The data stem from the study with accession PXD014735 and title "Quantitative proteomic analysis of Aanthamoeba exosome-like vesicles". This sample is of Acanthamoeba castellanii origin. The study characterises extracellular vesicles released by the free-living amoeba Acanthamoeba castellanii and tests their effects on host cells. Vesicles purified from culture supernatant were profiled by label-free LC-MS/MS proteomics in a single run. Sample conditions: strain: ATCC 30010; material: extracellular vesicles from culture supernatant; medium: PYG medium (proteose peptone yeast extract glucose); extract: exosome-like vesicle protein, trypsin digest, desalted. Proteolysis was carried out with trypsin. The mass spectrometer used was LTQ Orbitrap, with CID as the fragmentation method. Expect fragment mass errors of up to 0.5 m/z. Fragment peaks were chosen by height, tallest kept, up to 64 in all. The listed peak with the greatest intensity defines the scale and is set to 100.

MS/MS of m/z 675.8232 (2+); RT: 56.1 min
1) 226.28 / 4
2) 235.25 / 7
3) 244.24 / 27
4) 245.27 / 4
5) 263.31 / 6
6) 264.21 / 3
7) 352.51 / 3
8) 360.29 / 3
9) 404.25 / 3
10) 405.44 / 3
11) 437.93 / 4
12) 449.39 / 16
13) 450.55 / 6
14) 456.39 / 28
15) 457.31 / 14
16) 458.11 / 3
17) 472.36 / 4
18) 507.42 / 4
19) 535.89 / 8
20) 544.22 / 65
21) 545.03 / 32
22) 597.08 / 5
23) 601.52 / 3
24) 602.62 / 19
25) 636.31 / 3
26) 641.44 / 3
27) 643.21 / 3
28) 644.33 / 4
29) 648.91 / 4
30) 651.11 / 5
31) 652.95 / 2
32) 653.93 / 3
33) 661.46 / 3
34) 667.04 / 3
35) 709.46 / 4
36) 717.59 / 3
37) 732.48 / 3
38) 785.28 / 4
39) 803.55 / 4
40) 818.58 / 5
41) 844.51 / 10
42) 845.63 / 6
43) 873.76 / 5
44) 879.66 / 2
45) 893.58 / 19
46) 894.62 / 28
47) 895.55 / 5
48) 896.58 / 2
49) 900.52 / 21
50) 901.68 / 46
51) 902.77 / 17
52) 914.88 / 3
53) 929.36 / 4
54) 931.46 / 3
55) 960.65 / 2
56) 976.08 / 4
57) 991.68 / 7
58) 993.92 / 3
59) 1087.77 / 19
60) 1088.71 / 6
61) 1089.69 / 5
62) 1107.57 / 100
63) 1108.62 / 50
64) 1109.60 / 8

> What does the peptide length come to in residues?
Peptide length = 11 residues.

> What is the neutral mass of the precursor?
Multiplying (m/z − 1.00728) by 2 gives a neutral mass of 1349.632 Da.

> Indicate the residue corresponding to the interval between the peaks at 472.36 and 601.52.
Gap of 129.16 observed, consistent with residue mass 129.04 for glutamate (E).

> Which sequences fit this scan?
FPDFGWEIDPK
Chance of being right: 95%

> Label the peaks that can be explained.
226.28,y2-H2O
244.24,y2
360.29,b3
472.36,y4
507.42,b4
601.52,y5
602.62,y10++
732.48,b6-H2O
844.51,y7
845.63,y7 isotope
991.68,y8
1107.57,b9
1108.62,b9 isotope